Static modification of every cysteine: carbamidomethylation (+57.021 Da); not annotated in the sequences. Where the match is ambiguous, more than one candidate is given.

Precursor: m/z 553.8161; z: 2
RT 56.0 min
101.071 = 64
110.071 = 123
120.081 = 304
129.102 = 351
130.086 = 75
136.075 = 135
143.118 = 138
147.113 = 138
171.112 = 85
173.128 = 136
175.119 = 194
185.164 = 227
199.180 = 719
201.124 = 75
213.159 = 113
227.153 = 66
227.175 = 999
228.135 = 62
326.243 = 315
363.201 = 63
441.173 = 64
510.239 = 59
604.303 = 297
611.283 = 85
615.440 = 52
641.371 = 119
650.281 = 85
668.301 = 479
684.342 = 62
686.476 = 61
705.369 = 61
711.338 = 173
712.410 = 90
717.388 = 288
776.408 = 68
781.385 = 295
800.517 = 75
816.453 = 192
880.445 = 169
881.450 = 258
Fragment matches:
175.12: y1 +R
510.24: y4 +TSM[Oxidation]
611.28: y5 +T
668.30: y6 +G
781.39: y7 +I
880.45: y8 +V
227.18: b2 +LL
326.24: b3 +V
604.30: y6-CH4SO
717.39: y7-CH4SO
816.45: y8-CH4SO
199.18: a2
143.12: int IG-CO
171.11: int IG
185.16: int LV-CO
213.16: int LV
Top hit: LLVIGTTSM[Oxidation]R
ID confidence: confident
Next best: -
Modifications: oxidation on M9
Monoisotopic mass: 1105.6165 Da
Share of listed intensity explained: 63%
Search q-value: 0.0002

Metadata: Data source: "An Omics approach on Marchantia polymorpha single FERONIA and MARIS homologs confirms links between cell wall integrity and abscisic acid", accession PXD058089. The sample material stems from Marchantia polymorpha. Protease for the digest: trypsin. Precursors were fragmented using HCD; instrument: Q Exactive Plus.